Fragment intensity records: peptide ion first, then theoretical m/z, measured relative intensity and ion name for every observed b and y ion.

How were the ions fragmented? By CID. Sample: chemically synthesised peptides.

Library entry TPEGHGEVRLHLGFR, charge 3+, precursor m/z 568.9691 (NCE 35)
175.119 15 y1
190.108 6 y3(2+)
199.108 55 b2
246.650 8 y4(2+)
290.130 4 b6(2+)
315.180 11 y5(2+)
322.187 12 y2
328.150 40 b3
354.651 8 b7(2+)
371.722 11 y6(2+)
379.209 25 y3
385.172 26 b4
404.185 7 b8(2+)
449.772 39 y7(2+)
482.236 33 b9(2+)
492.293 65 y4
499.306 560 y8(2+)
522.231 41 b5
538.778 36 b10(2+)
579.252 12 b6
592.338 402 y10(2+)
607.307 49 b11(2+)
629.352 29 y5
660.868 337 y11(2+)
689.379 999 y12(2+)
692.360 23 b13(2+)
708.295 182 b7
742.436 31 y6
753.900 679 y13(2+)
765.894 27 b14(2+)
802.426 147 y14(2+)
807.363 10 b8
898.537 5 y7
963.464 1 b9
997.605 6 y8
1076.548 2 b10

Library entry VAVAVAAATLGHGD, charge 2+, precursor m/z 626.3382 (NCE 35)
191.066 20 y2
270.181 130 b3
328.125 450 y3
335.661 1 y7(2+)
341.218 412 b4
371.180 11 y8(2+)
385.147 572 y4
440.287 395 b5
456.233 51 y10(2+)
491.751 15 y11(2+)
498.231 456 y5
511.324 431 b6
531.309 799 b12(2+)
541.285 181 y12(2+)
559.819 409 b13(2+)
576.804 69 y13(2+)
582.361 641 b7
599.278 906 y6
653.398 476 b8
670.315 628 y7
741.353 738 y8
754.446 292 b9
812.390 999 y9
867.530 230 b10
911.458 329 y10
924.551 518 b11
982.495 279 y11
1061.610 157 b12
1081.564 168 y12
1118.632 19 b13
1152.601 8 y13

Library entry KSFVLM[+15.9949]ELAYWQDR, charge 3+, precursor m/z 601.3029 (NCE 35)
175.119 39 y1
182.105 4 b3(2+)
231.639 2 b4(2+)
288.181 22 b5(2+)
290.146 164 y2
302.646 137 y4(2+)
361.699 53 b6(2+)
384.177 426 y5(2+)
418.204 601 y3
419.696 225 y6(2+)
426.220 112 b7(2+)
462.271 250 b4
476.238 54 y7(2+)
482.762 360 b8(2+)
518.281 663 b9(2+)
575.355 155 b5
604.284 4 y4
614.277 53 y9(2+)
670.819 97 y10(2+)
692.852 575 b11(2+)
720.353 27 y11(2+)
722.391 29 b6
756.881 357 b12(2+)
767.347 999 y5
814.395 79 b13(2+)
837.403 87 y13(2+)
838.384 605 y6
851.433 149 b7
951.468 26 y7
964.517 126 b8
1035.554 367 b9
1080.511 25 y8
1198.618 87 b10

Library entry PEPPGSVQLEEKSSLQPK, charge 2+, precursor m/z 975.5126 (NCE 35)
324.155 2 b3
372.224 5 y3
421.208 2 b4
478.230 2 b5
485.308 4 y4
523.280 1 y9(2+)
565.262 4 b6
572.340 10 y5
579.822 2 y10(2+)
643.851 1 y11(2+)
646.330 8 b12(2+)
659.372 20 y6
664.330 11 b7
689.846 2 b13(2+)
693.385 2 y12(2+)
733.362 6 b14(2+)
765.412 24 y14(2+)
787.467 30 y7
789.904 9 b15(2+)
792.389 11 b8
813.938 30 y15(2+)
853.933 143 b16(2+)
862.465 999 y16(2+)
902.460 6 b17(2+)
905.473 16 b9
916.510 23 y8
1034.515 15 b10
1045.552 17 y9
1158.636 17 y10
1163.558 19 b11
1286.695 25 y11
1291.653 26 b12
1378.685 2 b13
1385.763 8 y12
1465.717 3 b14
1472.796 4 y13
1529.817 6 y14
1578.801 9 b15
1626.870 14 y15
1706.859 23 b16
1723.922 9 y16
1852.965 1 y17

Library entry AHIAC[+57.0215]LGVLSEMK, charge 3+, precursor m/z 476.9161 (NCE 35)
147.113 17 y1
161.597 2 b3(2+)
197.116 12 b4(2+)
204.102 8 y3(2+)
209.103 3 b2
277.131 30 b5(2+)
278.153 39 y2
304.160 225 y5(2+)
322.187 3 b3
333.673 249 b6(2+)
353.694 77 y6(2+)
362.184 340 b7(2+)
382.205 106 y7(2+)
393.224 28 b4
407.196 81 y3
411.718 999 b8(2+)
438.747 61 y8(2+)
468.260 811 b9(2+)
494.228 518 y4
511.776 196 b10(2+)
518.762 11 y9(2+)
553.255 74 b5
554.280 53 y10(2+)
607.312 789 y5
610.823 42 y11(2+)
641.818 127 b12(2+)
666.339 125 b6
679.352 5 y12(2+)
706.380 111 y6
723.361 225 b7
763.402 172 y7
822.429 213 b8
876.486 8 y8
935.513 1 b9
1220.638 1 y11